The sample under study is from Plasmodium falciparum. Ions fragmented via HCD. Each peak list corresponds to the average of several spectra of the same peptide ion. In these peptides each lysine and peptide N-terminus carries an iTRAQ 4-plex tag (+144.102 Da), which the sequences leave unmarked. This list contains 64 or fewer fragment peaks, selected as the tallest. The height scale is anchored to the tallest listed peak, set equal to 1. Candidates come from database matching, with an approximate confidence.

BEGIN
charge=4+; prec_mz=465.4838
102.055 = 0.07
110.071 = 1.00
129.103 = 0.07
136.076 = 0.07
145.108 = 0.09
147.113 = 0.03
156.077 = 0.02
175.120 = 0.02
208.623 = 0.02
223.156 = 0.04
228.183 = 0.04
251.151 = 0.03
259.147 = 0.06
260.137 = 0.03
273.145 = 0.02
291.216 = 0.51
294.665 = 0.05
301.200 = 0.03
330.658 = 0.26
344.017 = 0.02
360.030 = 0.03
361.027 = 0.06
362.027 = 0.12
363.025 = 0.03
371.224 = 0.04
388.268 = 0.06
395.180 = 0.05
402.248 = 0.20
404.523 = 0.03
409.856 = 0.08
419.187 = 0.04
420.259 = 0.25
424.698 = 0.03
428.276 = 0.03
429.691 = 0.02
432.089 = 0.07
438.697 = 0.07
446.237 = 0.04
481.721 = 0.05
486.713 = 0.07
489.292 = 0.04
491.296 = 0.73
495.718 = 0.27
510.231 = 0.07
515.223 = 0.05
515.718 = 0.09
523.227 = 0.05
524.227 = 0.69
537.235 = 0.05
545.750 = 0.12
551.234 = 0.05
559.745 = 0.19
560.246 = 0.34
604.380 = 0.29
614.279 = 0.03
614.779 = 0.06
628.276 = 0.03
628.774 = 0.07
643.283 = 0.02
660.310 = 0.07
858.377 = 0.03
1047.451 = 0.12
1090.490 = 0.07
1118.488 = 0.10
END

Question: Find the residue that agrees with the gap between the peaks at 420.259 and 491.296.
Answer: The separation is 71.037, consistent with alanine (A) at residue mass 71.037.

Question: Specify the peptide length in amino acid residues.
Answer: The peptide has 14 residues.

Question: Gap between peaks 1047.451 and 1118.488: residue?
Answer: The peaks are 71.037 apart, matching alanine (A) with residue mass 71.037.

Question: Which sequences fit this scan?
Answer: DREDESNGAHLAEK
Reliability: 99%

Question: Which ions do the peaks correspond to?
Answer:
102.06	imm E
110.07	imm H
145.11	intact tag
208.62	b2^2
223.16	internal HL-CO
251.15	internal HL
260.14	b1
273.15	b3^2
291.22	y1
330.66	b4^2
371.22	y5^2
395.18	b5^2
402.25	y2-H2O
419.19	b10^3
420.26	y2
429.69	b6-H2O^2
438.70	b6^2
486.71	b7-H2O^2
491.30	y3
495.72	b7^2
515.22	b8-H2O^2
515.72	b8-NH3^2
524.23	b8^2
551.23	b9-NH3^2
559.75	b9^2
604.38	y4
628.28	b10^2
643.28	b4-NH3
660.31	b4
858.38	b6-H2O
1047.45	b8
1090.49	a9
1118.49	b9

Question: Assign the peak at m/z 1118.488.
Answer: Ion: b9. m/z: 1118.488. Corresponds to the first 9 residues (DREDESNGA), charge 1+.

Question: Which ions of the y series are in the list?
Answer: y1, y2, y3, y4 and y5.